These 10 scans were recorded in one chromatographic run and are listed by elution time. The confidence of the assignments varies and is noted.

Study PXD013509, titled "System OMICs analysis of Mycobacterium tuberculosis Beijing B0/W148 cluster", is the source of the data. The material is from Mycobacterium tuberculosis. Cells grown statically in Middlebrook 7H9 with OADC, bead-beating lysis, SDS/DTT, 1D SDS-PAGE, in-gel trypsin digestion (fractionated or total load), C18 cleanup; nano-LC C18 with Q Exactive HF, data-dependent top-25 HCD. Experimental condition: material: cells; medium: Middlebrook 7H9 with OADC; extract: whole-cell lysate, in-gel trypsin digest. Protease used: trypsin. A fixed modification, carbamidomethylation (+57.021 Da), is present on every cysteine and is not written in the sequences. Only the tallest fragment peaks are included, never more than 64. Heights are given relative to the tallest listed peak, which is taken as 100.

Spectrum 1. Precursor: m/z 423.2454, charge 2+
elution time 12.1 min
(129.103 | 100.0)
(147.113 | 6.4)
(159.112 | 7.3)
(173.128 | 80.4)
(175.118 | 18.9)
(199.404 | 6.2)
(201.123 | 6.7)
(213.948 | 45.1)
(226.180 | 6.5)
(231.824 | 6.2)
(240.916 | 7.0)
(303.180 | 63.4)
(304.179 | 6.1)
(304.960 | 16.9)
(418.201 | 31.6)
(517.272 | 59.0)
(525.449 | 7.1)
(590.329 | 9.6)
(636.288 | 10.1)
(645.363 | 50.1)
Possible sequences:
1. SLKVDGAR (99%)
Modified residues: none
Intensity explained: 57%
From protein: Transaldolase (tal, P9WG33)
Order not shown by the fragments: S1-L2, G6-A7
Assigned peaks:
(129.103 | 100.0) <unknown>
(147.113 | 6.4) <unknown>
(159.112 | 7.3) <unknown>
(173.128 | 80.4) <a(2)>
(175.118 | 18.9) <y(1)>
(199.404 | 6.2) <unknown>
(201.123 | 6.7) <b(2)>
(213.948 | 45.1) <unknown>
(226.180 | 6.5) <unknown>
(231.824 | 6.2) <unknown>
(240.916 | 7.0) <unknown>
(303.180 | 63.4) <y(3)>
(304.179 | 6.1) <unknown>
(304.960 | 16.9) <unknown>
(418.201 | 31.6) <y(4)>
(517.272 | 59.0) <y(5)>
(525.449 | 7.1) <unknown>
(590.329 | 9.6) <unknown>
(636.288 | 10.1) <unknown>
(645.363 | 50.1) <y(6)>

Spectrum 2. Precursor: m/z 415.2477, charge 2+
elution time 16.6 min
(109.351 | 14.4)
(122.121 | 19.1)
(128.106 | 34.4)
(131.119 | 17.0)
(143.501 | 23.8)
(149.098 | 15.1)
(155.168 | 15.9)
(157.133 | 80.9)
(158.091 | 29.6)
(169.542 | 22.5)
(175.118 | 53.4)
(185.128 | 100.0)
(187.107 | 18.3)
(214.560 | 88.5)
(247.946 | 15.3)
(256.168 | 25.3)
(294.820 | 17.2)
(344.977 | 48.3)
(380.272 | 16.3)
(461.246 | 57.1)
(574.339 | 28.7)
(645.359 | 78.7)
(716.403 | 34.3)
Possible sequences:
1. LAAIGTQR (99%)
Modified residues: none
Intensity explained: 57%
From protein: Mycolic acid methyltransferase MmaA1 (mmaA1, P9WPB1)
Order not shown by the fragments: G5-Q7
Assigned peaks:
(109.351 | 14.4) <unknown>
(122.121 | 19.1) <unknown>
(128.106 | 34.4) <unknown>
(131.119 | 17.0) <unknown>
(143.501 | 23.8) <unknown>
(149.098 | 15.1) <unknown>
(155.168 | 15.9) <unknown>
(157.133 | 80.9) <a(2)>
(158.091 | 29.6) <y(1)-17>
(169.542 | 22.5) <unknown>
(175.118 | 53.4) <y(1)>
(185.128 | 100.0) <b(2)>
(187.107 | 18.3) <unknown>
(214.560 | 88.5) <unknown>
(247.946 | 15.3) <unknown>
(256.168 | 25.3) <b(3)>
(294.820 | 17.2) <unknown>
(344.977 | 48.3) <unknown>
(380.272 | 16.3) <unknown>
(461.246 | 57.1) <y(4)>
(574.339 | 28.7) <y(5)>
(645.359 | 78.7) <y(6)>
(716.403 | 34.3) <y(7)>

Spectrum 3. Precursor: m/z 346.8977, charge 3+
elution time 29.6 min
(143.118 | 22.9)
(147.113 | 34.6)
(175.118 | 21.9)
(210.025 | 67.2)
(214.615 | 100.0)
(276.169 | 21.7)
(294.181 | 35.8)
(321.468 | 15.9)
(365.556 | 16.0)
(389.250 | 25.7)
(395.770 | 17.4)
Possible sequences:
1. ARPVLILTR (90%)
Modified residues: none
Intensity explained: 18%
From protein: Endoribonuclease MazF3 (mazF3, P9WIH9)
Order not shown by the fragments: A1-I6
Assigned peaks:
(143.118 | 22.9) <unknown>
(147.113 | 34.6) <unknown>
(175.118 | 21.9) <y(1)>
(210.025 | 67.2) <unknown>
(214.615 | 100.0) <unknown>
(276.169 | 21.7) <y(2)>
(294.181 | 35.8) <unknown>
(321.468 | 15.9) <unknown>
(365.556 | 16.0) <unknown>
(389.250 | 25.7) <y(3)>
(395.770 | 17.4) <unknown>

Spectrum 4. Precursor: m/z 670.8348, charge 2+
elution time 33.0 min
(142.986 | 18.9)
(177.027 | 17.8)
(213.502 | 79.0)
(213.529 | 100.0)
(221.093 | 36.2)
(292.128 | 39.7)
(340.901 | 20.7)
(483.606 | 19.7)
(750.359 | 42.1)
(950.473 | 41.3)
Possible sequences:
1. YGAVTVSTQMAGR (90%)
Modified residues: none
Intensity explained: 38%
From protein: Protein translocase subunit SecA 2 (secA2, P9WGP3)
Order not shown by the fragments: Y1-G2, T5-V6, S7-R13
Assigned peaks:
(142.986 | 18.9) <unknown>
(177.027 | 17.8) <unknown>
(213.502 | 79.0) <unknown>
(213.529 | 100.0) <unknown>
(221.093 | 36.2) <b(2)>
(292.128 | 39.7) <b(3)>
(340.901 | 20.7) <unknown>
(483.606 | 19.7) <unknown>
(750.359 | 42.1) <y(7)>
(950.473 | 41.3) <y(9)>

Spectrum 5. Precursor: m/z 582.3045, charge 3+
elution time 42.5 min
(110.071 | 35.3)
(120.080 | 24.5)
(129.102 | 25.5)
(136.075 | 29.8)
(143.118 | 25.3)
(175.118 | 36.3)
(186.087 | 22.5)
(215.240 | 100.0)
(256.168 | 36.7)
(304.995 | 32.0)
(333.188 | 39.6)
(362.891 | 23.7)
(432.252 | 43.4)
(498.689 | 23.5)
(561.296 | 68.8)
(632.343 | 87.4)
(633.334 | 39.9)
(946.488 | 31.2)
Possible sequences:
1. VGVVGAGQMGSGIAEVSAR (90%)
Modified residues: none
Intensity explained: 54%
From protein: 3-hydroxybutyryl-CoA dehydrogenase (fadB2, P9WNP7)
Order not shown by the fragments: V1-V3, V4-M9, G10-I13, S17-A18
Assigned peaks:
(110.071 | 35.3) <unknown>
(120.080 | 24.5) <unknown>
(129.102 | 25.5) <a(2)>
(136.075 | 29.8) <unknown>
(143.118 | 25.3) <unknown>
(175.118 | 36.3) <y(1)>
(186.087 | 22.5) <GQ internal>
(215.240 | 100.0) <unknown>
(256.168 | 36.7) <b(3)>
(304.995 | 32.0) <unknown>
(333.188 | 39.6) <y(3)>
(362.891 | 23.7) <unknown>
(432.252 | 43.4) <y(4)>
(498.689 | 23.5) <unknown>
(561.296 | 68.8) <y(5)>
(632.343 | 87.4) <y(6)>
(633.334 | 39.9) <unknown>
(946.488 | 31.2) <y(10)>

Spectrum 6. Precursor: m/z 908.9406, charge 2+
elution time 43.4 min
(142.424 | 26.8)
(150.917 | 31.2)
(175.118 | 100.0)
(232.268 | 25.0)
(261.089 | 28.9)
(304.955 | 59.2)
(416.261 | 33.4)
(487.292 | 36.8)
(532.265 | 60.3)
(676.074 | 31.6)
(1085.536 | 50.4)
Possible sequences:
1. MEIDSRPVEIDEVER (90%)
Modified residues: none
Intensity explained: 50%
From protein: Chaperone protein ClpB (clpB, P9WPD1)
Order not shown by the fragments: M1-E2, I3-R6, P7-D11, E12-E14
Assigned peaks:
(142.424 | 26.8) <unknown>
(150.917 | 31.2) <unknown>
(175.118 | 100.0) <y(1)>
(232.268 | 25.0) <unknown>
(261.089 | 28.9) <b(2)>
(304.955 | 59.2) <unknown>
(416.261 | 33.4) <unknown>
(487.292 | 36.8) <unknown>
(532.265 | 60.3) <y(4)>
(676.074 | 31.6) <unknown>
(1085.536 | 50.4) <y(9)>

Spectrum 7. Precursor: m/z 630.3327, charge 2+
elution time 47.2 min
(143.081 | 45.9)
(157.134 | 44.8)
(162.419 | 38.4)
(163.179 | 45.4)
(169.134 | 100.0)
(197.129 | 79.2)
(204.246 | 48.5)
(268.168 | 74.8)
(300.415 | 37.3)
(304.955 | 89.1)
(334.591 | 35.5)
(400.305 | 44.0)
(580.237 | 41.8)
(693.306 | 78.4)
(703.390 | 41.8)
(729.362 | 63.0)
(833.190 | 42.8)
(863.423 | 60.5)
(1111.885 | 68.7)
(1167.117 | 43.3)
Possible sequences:
1. VTPVAVIGMGCR (90%)
Modified residues: only the fixed ones
Intensity explained: 16%
Order not shown by the fragments: V1-V4, A5-V6, G8-R12
Assigned peaks:
(143.081 | 45.9) <unknown>
(157.134 | 44.8) <unknown>
(162.419 | 38.4) <unknown>
(163.179 | 45.4) <unknown>
(169.134 | 100.0) <unknown>
(197.129 | 79.2) <unknown>
(204.246 | 48.5) <unknown>
(268.168 | 74.8) <unknown>
(300.415 | 37.3) <unknown>
(304.955 | 89.1) <unknown>
(334.591 | 35.5) <unknown>
(400.305 | 44.0) <unknown>
(580.237 | 41.8) <y(5)>
(693.306 | 78.4) <y(6)>
(703.390 | 41.8) <unknown>
(729.362 | 63.0) <unknown>
(833.190 | 42.8) <unknown>
(863.423 | 60.5) <y(8)>
(1111.885 | 68.7) <unknown>
(1167.117 | 43.3) <unknown>

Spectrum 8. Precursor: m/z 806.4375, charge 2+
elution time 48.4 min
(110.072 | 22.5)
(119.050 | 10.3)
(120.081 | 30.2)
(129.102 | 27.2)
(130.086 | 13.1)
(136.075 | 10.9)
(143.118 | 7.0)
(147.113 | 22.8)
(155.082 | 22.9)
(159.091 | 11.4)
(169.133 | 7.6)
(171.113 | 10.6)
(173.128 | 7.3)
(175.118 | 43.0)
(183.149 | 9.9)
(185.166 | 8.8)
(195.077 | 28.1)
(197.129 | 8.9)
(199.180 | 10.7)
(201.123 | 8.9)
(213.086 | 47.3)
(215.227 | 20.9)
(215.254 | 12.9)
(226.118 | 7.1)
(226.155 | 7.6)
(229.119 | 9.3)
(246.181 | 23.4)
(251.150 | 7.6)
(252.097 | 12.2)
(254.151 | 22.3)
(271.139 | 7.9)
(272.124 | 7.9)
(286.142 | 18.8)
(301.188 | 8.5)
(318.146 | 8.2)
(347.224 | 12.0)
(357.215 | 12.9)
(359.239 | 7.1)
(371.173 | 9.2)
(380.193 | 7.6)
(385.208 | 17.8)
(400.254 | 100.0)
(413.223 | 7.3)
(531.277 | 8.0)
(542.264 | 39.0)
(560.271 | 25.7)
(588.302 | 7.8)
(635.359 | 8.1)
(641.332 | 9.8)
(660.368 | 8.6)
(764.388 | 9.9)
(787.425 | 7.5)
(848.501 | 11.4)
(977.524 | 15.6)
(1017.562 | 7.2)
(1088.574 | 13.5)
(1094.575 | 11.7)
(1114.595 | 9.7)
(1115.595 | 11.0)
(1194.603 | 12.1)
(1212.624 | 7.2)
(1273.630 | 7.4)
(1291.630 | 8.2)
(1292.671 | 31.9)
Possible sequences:
1. IDGVLHEFTTVPGVK (99%)
Modified residues: none
Intensity explained: 43%
From protein: DNA-directed RNA polymerase subunit alpha (rpoA, P9WGZ1)
Order not shown by the fragments: I1-D2, F8-V11, P12-G13
Assigned peaks:
(110.072 | 22.5) <immonium H>
(119.050 | 10.3) <unknown>
(120.081 | 30.2) <immonium F>
(129.102 | 27.2) <y(1)-18>
(130.086 | 13.1) <y(1)-17>
(136.075 | 10.9) <unknown>
(143.118 | 7.0) <unknown>
(147.113 | 22.8) <y(1)>
(155.082 | 22.9) <unknown>
(159.091 | 11.4) <unknown>
(169.133 | 7.6) <unknown>
(171.113 | 10.6) <unknown>
(173.128 | 7.3) <unknown>
(175.118 | 43.0) <unknown>
(183.149 | 9.9) <unknown>
(185.166 | 8.8) <unknown>
(195.077 | 28.1) <unknown>
(197.129 | 8.9) <unknown>
(199.180 | 10.7) <unknown>
(201.123 | 8.9) <a(2)>
(213.086 | 47.3) <unknown>
(215.227 | 20.9) <unknown>
(215.254 | 12.9) <unknown>
(226.118 | 7.1) <unknown>
(226.155 | 7.6) <unknown>
(229.119 | 9.3) <b(2)>
(246.181 | 23.4) <y(2)>
(251.150 | 7.6) <unknown>
(252.097 | 12.2) <unknown>
(254.151 | 22.3) <VPG internal>
(271.139 | 7.9) <unknown>
(272.124 | 7.9) <DGV internal>
(286.142 | 18.8) <b(3)>
(301.188 | 8.5) <unknown>
(318.146 | 8.2) <unknown>
(347.224 | 12.0) <unknown>
(357.215 | 12.9) <a(4)>
(359.239 | 7.1) <unknown>
(371.173 | 9.2) <unknown>
(380.193 | 7.6) <LHE internal>
(385.208 | 17.8) <b(4)>
(400.254 | 100.0) <y(4)>
(413.223 | 7.3) <unknown>
(531.277 | 8.0) <unknown>
(542.264 | 39.0) <unknown>
(560.271 | 25.7) <unknown>
(588.302 | 7.8) <unknown>
(635.359 | 8.1) <b(6)>
(641.332 | 9.8) <unknown>
(660.368 | 8.6) <unknown>
(764.388 | 9.9) <b(7)>
(787.425 | 7.5) <unknown>
(848.501 | 11.4) <y(8)>
(977.524 | 15.6) <y(9)>
(1017.562 | 7.2) <unknown>
(1088.574 | 13.5) <unknown>
(1094.575 | 11.7) <unknown>
(1114.595 | 9.7) <y(10)>
(1115.595 | 11.0) <y(10) isotope>
(1194.603 | 12.1) <b(11)-18>
(1212.624 | 7.2) <b(11)>
(1273.630 | 7.4) <unknown>
(1291.630 | 8.2) <unknown>
(1292.671 | 31.9) <unknown>

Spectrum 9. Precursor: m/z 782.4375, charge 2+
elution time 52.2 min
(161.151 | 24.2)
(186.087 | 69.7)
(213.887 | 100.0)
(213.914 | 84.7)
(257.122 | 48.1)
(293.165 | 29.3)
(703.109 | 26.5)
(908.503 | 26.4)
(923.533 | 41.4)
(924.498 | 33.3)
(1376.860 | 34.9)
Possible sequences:
1. ANAASLLPVHAMQIK (60%)
Assigned peaks:
(161.151 | 24.2) <unknown>
(186.087 | 69.7) <b(2)>
(213.887 | 100.0) <unknown>
(213.914 | 84.7) <unknown>
(257.122 | 48.1) <b(3)>
(293.165 | 29.3) <unknown>
(703.109 | 26.5) <unknown>
(908.503 | 26.4) <unknown>
(923.533 | 41.4) <unknown>
(924.498 | 33.3) <unknown>
(1376.860 | 34.9) <unknown>

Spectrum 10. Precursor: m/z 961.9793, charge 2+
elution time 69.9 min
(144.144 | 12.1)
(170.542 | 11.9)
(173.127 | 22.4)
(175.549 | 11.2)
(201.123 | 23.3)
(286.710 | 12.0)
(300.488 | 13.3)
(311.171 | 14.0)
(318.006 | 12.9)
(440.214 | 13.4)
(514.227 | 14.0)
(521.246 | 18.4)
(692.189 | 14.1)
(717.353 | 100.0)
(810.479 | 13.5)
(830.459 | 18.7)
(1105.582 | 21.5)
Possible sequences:
1. SLSDSASGLGFAIPVNEMK (90%)
Modified residues: none
Intensity explained: 59%
From protein: Probable serine protease HtrA1 (htrA1, O06291)
Order not shown by the fragments: S1-L2, S3-L9, G10-A12, P14-V15, N16-K19
Assigned peaks:
(144.144 | 12.1) <unknown>
(170.542 | 11.9) <unknown>
(173.127 | 22.4) <a(2)>
(175.549 | 11.2) <unknown>
(201.123 | 23.3) <b(2)>
(286.710 | 12.0) <unknown>
(300.488 | 13.3) <unknown>
(311.171 | 14.0) <unknown>
(318.006 | 12.9) <unknown>
(440.214 | 13.4) <unknown>
(514.227 | 14.0) <unknown>
(521.246 | 18.4) <y(4)>
(692.189 | 14.1) <unknown>
(717.353 | 100.0) <y(6)>
(810.479 | 13.5) <unknown>
(830.459 | 18.7) <y(7)>
(1105.582 | 21.5) <y(10)>